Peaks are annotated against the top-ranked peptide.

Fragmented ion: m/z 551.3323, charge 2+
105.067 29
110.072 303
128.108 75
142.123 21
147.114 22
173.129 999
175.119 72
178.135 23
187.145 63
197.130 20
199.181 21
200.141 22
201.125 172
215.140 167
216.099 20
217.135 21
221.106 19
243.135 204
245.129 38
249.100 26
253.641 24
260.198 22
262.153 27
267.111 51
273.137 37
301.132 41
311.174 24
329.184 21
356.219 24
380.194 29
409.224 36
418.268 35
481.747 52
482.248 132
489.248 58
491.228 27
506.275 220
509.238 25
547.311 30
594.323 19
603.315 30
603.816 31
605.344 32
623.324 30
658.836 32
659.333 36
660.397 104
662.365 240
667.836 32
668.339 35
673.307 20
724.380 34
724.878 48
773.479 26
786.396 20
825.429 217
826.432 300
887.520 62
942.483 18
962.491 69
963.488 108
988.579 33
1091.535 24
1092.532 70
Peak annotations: y1 +K (147.114), y2 +L (260.198), y4 +SA (418.268), y5 +E (547.311), y6 +L (660.397), y7 +I (773.479), y8 +N (887.520), y9 +T (988.579), b2 +LT (215.140), b3 +N (329.184), b2-H2O (197.130), b3-H2O (311.174), a2 (187.145)
Best hit: LTNILESALK (secure, 99%)
Mods: none; Calculated monoisotopic mass: 1100.6441 Da; Precursor neutral mass: 1100.650 Da

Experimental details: Species sampled: Saccharomyces cerevisiae. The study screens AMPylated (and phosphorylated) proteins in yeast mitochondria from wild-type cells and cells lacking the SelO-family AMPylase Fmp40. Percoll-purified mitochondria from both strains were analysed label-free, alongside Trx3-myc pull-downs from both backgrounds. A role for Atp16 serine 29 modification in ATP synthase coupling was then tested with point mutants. The sample: material: mitochondria; genotype: fmp40 deletion; method: Orbitrap Exploris 480, DDA positive mode. The sample was digested using trypsin. The fragments were produced by HCD.